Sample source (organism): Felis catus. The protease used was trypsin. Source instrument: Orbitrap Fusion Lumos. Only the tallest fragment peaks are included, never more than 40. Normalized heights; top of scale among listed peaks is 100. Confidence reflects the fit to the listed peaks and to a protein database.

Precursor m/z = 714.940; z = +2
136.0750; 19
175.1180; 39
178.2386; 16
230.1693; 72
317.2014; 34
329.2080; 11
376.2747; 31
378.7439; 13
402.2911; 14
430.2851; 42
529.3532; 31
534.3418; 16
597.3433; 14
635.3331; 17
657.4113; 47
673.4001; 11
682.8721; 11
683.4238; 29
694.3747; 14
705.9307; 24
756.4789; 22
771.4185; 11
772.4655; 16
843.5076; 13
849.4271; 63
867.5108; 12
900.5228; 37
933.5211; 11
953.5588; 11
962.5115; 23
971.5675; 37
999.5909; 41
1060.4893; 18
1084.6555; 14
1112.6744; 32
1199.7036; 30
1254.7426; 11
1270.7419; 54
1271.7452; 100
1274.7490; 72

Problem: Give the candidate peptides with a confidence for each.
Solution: {"(+229.16)-SLVQVSQIVAR": "very strong"}

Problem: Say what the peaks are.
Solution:
230.1693  whole tag
657.4113  b4
430.2851  b2
999.5909  y9
175.1180  y1
971.5675  b7
900.5228  y8
317.2014  b1
1112.6744  y10
529.3532  b3
705.9307  p-H2O²⁺
756.4789  b5
772.4655  y7
1084.6555  b8
402.2911  a2
843.5076  b6
953.5588  b7-H2O
673.4001  y6